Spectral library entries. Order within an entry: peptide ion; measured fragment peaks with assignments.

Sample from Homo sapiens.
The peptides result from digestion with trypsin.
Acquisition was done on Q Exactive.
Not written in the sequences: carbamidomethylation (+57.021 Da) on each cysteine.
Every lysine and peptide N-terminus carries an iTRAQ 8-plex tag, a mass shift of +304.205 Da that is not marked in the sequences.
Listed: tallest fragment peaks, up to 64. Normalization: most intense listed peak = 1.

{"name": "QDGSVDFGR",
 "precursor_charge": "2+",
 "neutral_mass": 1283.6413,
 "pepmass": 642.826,
 "Mz": [100.051, 112.087, 122.063, 139.086, 141.093, 141.103, 143.101, 145.100, 145.110, 147.109, 149.117, 157.109, 158.092, 159.104, 161.111, 163.111, 172.109, 175.119, 201.183, 203.184, 205.097, 205.191, 215.115, 219.193, 221.195, 223.201, 232.139, 235.108, 255.145, 304.224, 305.209, 330.110, 343.208, 344.170, 362.182, 362.231, 379.209, 405.275, 433.268, 451.315, 477.210, 494.237, 548.293, 552.361, 593.305, 605.315, 634.318, 664.357, 674.339, 680.333, 692.350, 737.358, 852.385, 862.363, 906.443, 962.426, 963.417, 978.454, 980.442, 981.416, 1066.466, 1138.538, 1140.544, 1142.546],
 "rel_int": [0.03, 0.07, 0.03, 0.03, 0.08, 0.03, 0.09, 0.06, 0.07, 0.11, 0.03, 0.03, 0.17, 0.04, 0.04, 0.03, 0.05, 0.33, 0.25, 0.15, 0.04, 0.06, 0.12, 0.08, 0.05, 0.03, 0.06, 0.03, 0.03, 0.03, 0.06, 0.03, 0.05, 0.03, 0.10, 0.06, 1.00, 0.04, 0.23, 0.03, 0.04, 0.08, 0.19, 0.03, 0.04, 0.03, 0.03, 0.03, 0.04, 0.03, 0.08, 0.53, 0.10, 0.03, 0.16, 0.04, 0.14, 0.06, 0.18, 0.08, 0.04, 0.04, 0.04, 0.04],
 "ion": ["", "immonium R-NH3", "", "", "", "", "", "", "", "", "", "y1-H2O", "y1-NH3", "", "", "", "", "y1", "", "", "internal-FG", "", "y2-NH3", "", "", "", "y2", "", "", "", "intact tag", "", "", "", "y3-NH3", "", "y3", "a1", "b1", "", "y4-NH3", "y4", "b2", "", "y5", "b3", "parent-NH3^2", "a4", "b4-H2O", "y6", "b4", "y7", "y8", "", "b6", "", "", "", "", "", "", "", "", ""]}
Est. probability: 99%